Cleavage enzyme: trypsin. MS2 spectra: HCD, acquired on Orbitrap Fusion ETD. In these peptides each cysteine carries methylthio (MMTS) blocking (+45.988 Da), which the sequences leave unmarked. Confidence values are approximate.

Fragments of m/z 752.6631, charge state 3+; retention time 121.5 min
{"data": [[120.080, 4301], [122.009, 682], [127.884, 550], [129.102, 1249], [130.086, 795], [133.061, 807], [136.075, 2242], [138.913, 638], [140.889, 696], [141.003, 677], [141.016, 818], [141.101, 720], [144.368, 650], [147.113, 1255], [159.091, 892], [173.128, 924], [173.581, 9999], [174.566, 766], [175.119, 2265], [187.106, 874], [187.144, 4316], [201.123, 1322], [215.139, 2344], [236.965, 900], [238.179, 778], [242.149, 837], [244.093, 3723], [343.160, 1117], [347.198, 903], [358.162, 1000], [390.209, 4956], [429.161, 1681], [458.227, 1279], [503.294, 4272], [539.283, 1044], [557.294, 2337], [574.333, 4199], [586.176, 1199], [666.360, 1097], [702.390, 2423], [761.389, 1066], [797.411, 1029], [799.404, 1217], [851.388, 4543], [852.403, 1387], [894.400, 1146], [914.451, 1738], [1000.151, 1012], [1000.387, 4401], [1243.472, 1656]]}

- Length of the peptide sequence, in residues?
  19 residues.

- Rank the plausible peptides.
  TLDQVLEDVDQCCQALSQR (prob. 99%)

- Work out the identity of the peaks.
  int. LS-CO at 173.128, y1 at 175.119, a2 at 187.144, int. LS at 201.123, b2 at 215.139, int. DQ at 244.093, int. DQV at 343.160, int. LED at 358.162, y3 at 390.209, b4 at 458.227, y4 at 503.294, b5-H2O at 539.283, b5 at 557.294, y5 at 574.333, y6 at 702.390, y7 at 851.388, b8 at 914.451, y8 at 1000.387, y10 at 1243.472

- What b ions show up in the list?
  b2, b4, b5 and b8.